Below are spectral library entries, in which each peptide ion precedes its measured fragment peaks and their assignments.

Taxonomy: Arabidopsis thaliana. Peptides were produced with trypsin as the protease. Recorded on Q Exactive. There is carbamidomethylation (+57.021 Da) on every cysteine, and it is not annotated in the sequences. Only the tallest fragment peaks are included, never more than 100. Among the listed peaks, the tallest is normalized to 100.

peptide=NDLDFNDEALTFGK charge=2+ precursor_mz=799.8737
120.082 44 imm F
129.103 39 y1-H2O
130.066 26
130.087 18 y1-NH3
136.076 18
142.062 11
147.114 30 y1
157.062 4
159.079 4
159.092 29
170.061 4
173.094 5 internal EA-CO
173.129 6
175.120 19
183.150 14
184.072 22
185.056 14
185.094 4
186.089 5
186.124 11 y2-H2O
201.088 14 internal EA
201.125 23 internal DL-CO
202.083 35 a2
204.136 36 y2
211.145 5
212.068 9 b2-H2O
212.103 4
213.052 10 b2-NH3
215.140 5 internal LT
216.100 4
229.119 13 internal DL
230.079 100 b2
235.110 9
250.120 5
256.109 15
272.108 4
272.170 4
273.137 68
284.102 11
298.144 8
301.131 35
308.125 5
310.178 10
314.174 12 internal EAL
316.117 5 internal DEA
325.152 4 b3-H2O
326.135 13 b3-NH3
343.163 40 b3
344.151 4
351.205 37 y3
361.197 4
371.174 12
389.256 5
430.158 11 internal NDEA
432.172 6
452.253 58 y4
457.249 5
458.189 17 b4
492.177 5 internal DFND
523.253 4
565.341 21 y5
566.336 4
636.378 24 y6
662.313 5
682.365 8
692.267 5
724.408 4
725.401 10
728.435 45
747.403 5 y7-H2O
765.414 14 y7
773.353 5
857.472 11
858.487 5
880.444 23 y8
933.456 15
934.472 10
935.511 34
936.509 50
937.500 12
961.442 5
994.487 29 y9
1005.510 11
1024.521 4
1025.522 10
1034.507 14
1042.560 5
1046.552 5
1051.521 9
1099.575 26
1141.557 37 y10
1148.550 4
1152.576 4
1164.545 12
1165.570 16
1174.602 5
1256.586 49 y11
1296.639 24
1297.677 8
1369.669 5 y12
Conf.: secure

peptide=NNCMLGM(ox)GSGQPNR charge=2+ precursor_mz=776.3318
129.103 19
133.044 20 imm C(cam)
138.055 4
147.114 4
175.120 18 y1
184.072 12
195.041 3
202.090 2
203.068 3
212.068 13 b2-NH3
216.081 4
218.151 2
229.095 36 b2
246.120 13
248.160 3
258.145 3
264.059 4
264.087 3 internal CM-CO
272.136 2 y2-NH3
275.084 8 internal NC
280.106 4
281.089 21
289.163 4 y2
292.079 8 internal CM
298.117 32
298.153 4
300.082 3
302.957 3
303.074 3
330.133 7
331.237 4
336.131 9
355.074 2
369.190 12 y3-NH3
372.099 25 b3-NH3
386.162 4
386.217 88 y3
389.126 73 b3
405.163 2 internal CML
406.120 4
412.132 9
416.108 3
427.142 9
429.157 16
433.122 7
444.220 4
445.220 8
492.176 3 a4
496.271 3
503.142 8 b4-NH3
514.276 9 y4
520.169 15 b4
571.297 25 y5
616.225 3 b5-NH3
633.252 5 b5
658.333 15 y6
698.323 3 y7-NH3
715.353 63 y7
758.420 12
761.321 3
798.385 12 y8-CH4SO
828.390 4
837.401 3
838.385 4
855.413 100 y9-CH4SO
862.388 16 y8
902.389 3 y9-NH3
919.412 97 y9
921.431 45
951.472 3
968.496 55 y10-CH4SO
1022.480 15
1032.498 45 y10
1042.478 4
1099.542 40 y11-CH4SO
1163.538 23 y11
1259.568 16 y12-CH4SO
1260.554 10
1323.563 10 y12
1324.584 3
1325.567 3
Conf.: secure

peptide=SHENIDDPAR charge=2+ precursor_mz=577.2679
129.103 7
147.113 4
152.083 4
166.062 4
167.094 5
169.061 2
169.098 2 internal PA
175.120 21 y1
179.094 4
195.089 6
197.104 12 a2
204.136 1
207.088 6 b2-H2O
208.072 13
225.099 71 b2
234.146 2
246.157 2 y2
249.101 1 internal HE-H2O
267.111 4 internal HE
295.105 1
310.180 1
325.200 4 y3-H2O
326.185 7 y3-NH3
335.176 1
336.131 6 b3-H2O
343.210 100 y3
354.142 20 b3
355.071 2
409.154 1
458.240 12 y4
468.187 8 b4
533.753 8 y9 2+
553.274 1 a5
559.284 1
573.263 9 y5
581.271 5 b5
686.351 7 y6
687.345 2
696.310 1
724.294 4
783.373 4 y7-NH3
794.301 1 b7-NH3
800.395 22 y7
811.324 6 b7
911.437 7 y8-H2O
912.416 5 y8-NH3
913.432 1
929.437 39 y8
Conf.: secure

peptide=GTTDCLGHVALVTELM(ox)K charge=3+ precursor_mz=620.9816
120.082 33
129.103 32 y1-H2O
130.066 9
130.088 15 y1-NH3
131.082 17 a2
132.082 3
136.077 100
141.067 8 b2-H2O
143.119 7
147.114 22 y1
155.082 7
157.135 6
159.077 18 b2
159.093 23
169.099 3
171.114 3
173.130 7
175.121 11
183.114 4
183.151 3
185.094 3
185.166 3
187.145 14
195.089 6
197.130 3
200.140 17
201.125 9
215.140 7
216.099 3
217.082 5
219.115 3
226.120 3
228.136 9
230.152 7 y2-CH4SO
240.136 3
242.115 7 b3-H2O
243.136 3
249.161 66
262.143 4
265.120 3
277.156 8
286.141 3
294.150 15 y2
299.140 3
311.175 4
343.236 4 y3-CH4SO
375.155 3 b4
403.670 12
407.237 9 y3
415.186 3
439.209 3
448.218 12
457.279 6
478.281 3
488.721 3
498.228 3
513.804 26
549.271 12
573.324 13 y5-CH4SO
583.228 3
607.340 3 y11 2+
637.330 21 y5
638.322 7
642.359 3
672.394 10 y6-CH4SO
678.316 4
684.294 9
698.322 3
699.381 9
711.890 6
712.393 7
736.387 10 y6
743.894 6 y13 2+
769.408 7
771.411 3
783.350 7
785.475 3 y7-CH4SO
791.394 10
819.931 7 y15-CH4SO 2+
826.377 3
830.540 3
849.471 10 y7
851.924 3 y15 2+
852.421 8
854.386 7
856.528 12
857.511 3
920.520 15 y8
924.440 4
929.539 8
930.554 4
955.585 3 y9-CH4SO
963.446 53
967.460 3
1012.448 6 b10
1015.631 12
1019.579 3 y9
1026.595 10
1076.532 9
1077.530 9
Conf.: secure

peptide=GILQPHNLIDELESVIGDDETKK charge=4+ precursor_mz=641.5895
120.082 11
129.103 12 y1-H2O
130.087 4 y1-NH3
131.119 13
136.077 3
143.119 100 a2
146.061 3
147.113 6 y1
155.082 34
159.114 6 internal SV-CO
171.114 26 b2
175.120 5
183.150 3
185.166 4
187.108 5 internal SV
197.130 3
199.073 5 internal ES-H2O
215.140 3 internal EL-CO
217.083 4 internal ES
225.124 8 internal EL-H2O
230.151 6 internal TK
235.120 11 internal PH
239.177 4
240.171 4
242.151 24 internal LQ
243.133 6 internal EL
245.078 12 internal DE
268.167 11
275.210 4 y2
284.198 8 b3
298.139 3
312.156 6
342.132 7
349.162 4 internal PHN
358.163 7 internal IDE
376.257 9 y3
396.693 3 y7 2+
401.290 5
453.235 14 y8 2+
462.248 8 internal PHNL
466.750 3
474.236 3
505.300 7 y4
508.209 8
518.175 5
530.780 8
531.276 8
546.287 4 y10 2+
565.780 9
573.279 3
574.783 4
575.342 7
576.332 4
587.324 3
590.313 3
601.805 3 y11-H2O 2+
620.328 13 y5
621.322 5
629.402 4
686.360 10
690.361 10 internal PHNLID
703.391 7
718.037 4 y19 3+
735.355 9 y6
759.350 4
774.366 4 y7-H2O
789.378 3 y14 2+
792.378 84 y7
801.390 4
802.380 3
816.478 7
819.405 16
864.455 3
873.506 4 b8
887.457 4 y8-H2O
905.463 71 y8
918.359 6
930.438 6
931.479 5
932.492 10
947.461 5
959.501 3 y17 2+
959.988 3
977.525 3
1004.531 14 y9
1015.415 50
1033.515 3
1043.523 4
1060.551 15
1076.553 8 y19 2+
1091.565 27 y10
1130.552 8
1148.568 5
1173.624 5
1185.522 7
1202.600 4 y11-H2O
1220.608 12 y11
1229.614 3
1230.646 6 b11
1371.701 3
Conf.: secure

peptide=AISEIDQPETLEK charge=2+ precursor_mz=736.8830
120.082 20
129.103 62 y1-H2O
130.087 25 y1-NH3
136.076 29
143.118 13
147.113 46 y1
157.134 100 a2
169.135 35
171.114 5
175.120 30
183.113 5
185.129 46 b2
185.166 14
187.072 5
189.087 18
197.129 17
199.072 6
204.135 17
215.140 5
217.083 46
227.104 6
235.120 64
240.135 11
244.093 5
254.152 14 b3-H2O
258.146 45 y2-H2O
272.162 11 b3
276.157 40 y2
305.151 9
312.156 16 internal ISE-H2O
316.178 28
328.151 11 internal PET
330.167 14 internal ISE
332.195 4
340.152 6
359.206 26
383.193 23 b4-H2O
389.240 11 y3
391.183 23
401.207 18 b4
405.220 5
431.207 5
445.193 4 internal SEID
488.241 4
490.285 15 y4
570.276 6 internal PETLE
588.282 5
649.293 5
654.305 5
660.365 5
666.311 6
667.835 12
698.370 9 y6-H2O
716.387 90 y6
718.375 16
727.366 81
731.387 5
732.400 4
818.442 8
826.427 10 y7-H2O
827.420 30 y7-NH3
844.441 22 y7
845.422 5
850.390 6
851.385 13
868.409 9
869.400 13
907.467 5
935.471 5
936.456 16
959.473 60 y8
963.464 11
964.464 16
965.488 4
969.600 21
981.479 5
982.479 11
1022.526 6
1023.530 21
1034.531 4
1056.501 6
1059.513 6
1060.469 15
1061.503 11
1063.531 12
1072.564 31 y9
1073.548 17
1081.559 5
1137.549 9
1138.546 35
1177.554 5
1178.579 33
1196.583 5
1201.592 10 y10
1237.611 22
1288.636 38 y11
1290.613 5
1307.590 10
1308.623 5 b12-H2O
1334.661 17
Conf.: secure